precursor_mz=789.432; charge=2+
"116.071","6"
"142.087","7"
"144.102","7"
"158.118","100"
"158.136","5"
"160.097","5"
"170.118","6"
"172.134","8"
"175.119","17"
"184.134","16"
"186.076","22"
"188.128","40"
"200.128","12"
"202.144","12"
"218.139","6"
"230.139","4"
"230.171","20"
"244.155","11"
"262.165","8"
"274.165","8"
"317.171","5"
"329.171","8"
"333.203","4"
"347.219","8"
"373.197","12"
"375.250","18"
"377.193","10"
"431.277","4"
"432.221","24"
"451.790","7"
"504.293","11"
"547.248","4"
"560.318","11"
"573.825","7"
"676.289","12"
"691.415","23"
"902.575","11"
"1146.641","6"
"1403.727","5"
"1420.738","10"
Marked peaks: y3 = 432.221; intact tag = 230.171; y1 = 175.119; y5 = 676.289; b4 = 902.575; b6(2+) = 573.825; b4(2+) = 451.790; b6 = 1146.641; y4 = 547.248
Assignment: [+229.1629]-LK[+229.1629]SDEDQER (confidence 0.98)
Explained intensity: 21%; Backbone bonds with an ion: 4 of 8; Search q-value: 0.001; Protein match: Peptidyl-prolyl cis-trans isomerase FKBP10 (Fkbp10, Q61576); Location: 568-576; Protein's organism: Mus musculus; Precursor neutral mass: 1576.849 Da

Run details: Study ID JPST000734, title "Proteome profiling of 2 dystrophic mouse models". Biological source: Mus musculus. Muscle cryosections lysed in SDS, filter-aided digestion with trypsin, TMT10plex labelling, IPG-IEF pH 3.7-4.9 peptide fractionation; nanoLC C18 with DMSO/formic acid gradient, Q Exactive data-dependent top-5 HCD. Experimental condition: strain: C57BL/6 background; material: tibialis anterior muscle; health: mixed: healthy and Duchenne muscular dystrophy models; time: 16 weeks of age; multiplexed genotypes: wild type, mdx, mdx52 (3 mice each); fraction: IEF fraction 40. Enzymatic digestion was performed using trypsin. How were the spectra acquired? On Q Exactive, using HCD.